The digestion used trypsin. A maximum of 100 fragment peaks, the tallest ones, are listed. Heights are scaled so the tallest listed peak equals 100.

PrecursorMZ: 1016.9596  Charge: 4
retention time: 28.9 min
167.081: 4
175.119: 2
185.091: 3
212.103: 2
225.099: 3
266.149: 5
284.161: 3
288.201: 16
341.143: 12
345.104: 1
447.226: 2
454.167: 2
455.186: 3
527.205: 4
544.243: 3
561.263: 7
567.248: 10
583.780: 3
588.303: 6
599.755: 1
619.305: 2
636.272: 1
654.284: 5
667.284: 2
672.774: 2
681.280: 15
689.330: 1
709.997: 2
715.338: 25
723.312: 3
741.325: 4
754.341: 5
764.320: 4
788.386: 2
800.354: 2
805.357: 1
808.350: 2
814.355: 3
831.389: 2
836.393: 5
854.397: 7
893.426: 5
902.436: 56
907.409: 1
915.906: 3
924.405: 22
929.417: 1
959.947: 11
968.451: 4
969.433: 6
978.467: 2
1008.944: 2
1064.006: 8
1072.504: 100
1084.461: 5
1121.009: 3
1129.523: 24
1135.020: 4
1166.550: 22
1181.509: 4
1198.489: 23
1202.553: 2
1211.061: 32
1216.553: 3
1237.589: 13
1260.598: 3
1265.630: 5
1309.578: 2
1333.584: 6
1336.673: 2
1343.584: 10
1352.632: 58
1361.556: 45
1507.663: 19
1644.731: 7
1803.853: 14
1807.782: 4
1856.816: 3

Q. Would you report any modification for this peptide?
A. No, there is none to report.

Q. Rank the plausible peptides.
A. SHDNISSIDDNYPSVYNPQDPNQQVAPTHQDQGDLR - 99%

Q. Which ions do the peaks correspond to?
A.
* 1072.504 = y19++
* 1352.632 = y24++
* 902.436 = y16++
* 1361.556 = b12+
* 1211.061 = y21++
* 715.338 = y19+++
* 1129.523 = y20++
* 1198.489 = b11+
* 1166.550 = y10+
* 288.201 = y2+
* 681.280 = b12++
* 1803.853 = y16+
* 1237.589 = y11+
* 341.143 = int(PQD)
* 959.947 = y17++
* 567.248 = b5+
* 1064.006 = y19-NH3++
* 1644.731 = b15+
* 561.263 = int(PSVYN)
* 854.397 = b8+
* 588.303 = y5+
* 969.433 = b9+
* 1084.461 = b10+
* 893.426 = y16-H2O++
* 654.284 = b6+
* 266.149 = int(PSV-H2O)
* 836.393 = b8-H2O+
* 741.325 = b7+
* 764.320 = b14-H2O++
* 167.081 = int(PS-H2O)
* 1807.782 = b16+
* 968.451 = y8+
* 583.780 = y10++
* 225.099 = b2+
* 185.091 = int(PS)
* 1260.598 = y22++
* 723.312 = b7-H2O+
* 284.161 = int(PSV)
* 814.355 = y7-NH3+
* 1121.009 = y20-NH3++
* 455.186 = int(NPQD)
* 447.226 = int(YPSV)
* 788.386 = y14-NH3++
* 212.103 = int(NP)
* 454.167 = b4+
* 175.119 = y1+
* 1202.553 = b32+++
* 1336.673 = y12+
* 831.389 = y7+
* 672.774 = b12-NH3++
* 619.305 = y11++
* 599.755 = b11++
* 345.104 = int(DDN)
* 636.272 = b6-H2O+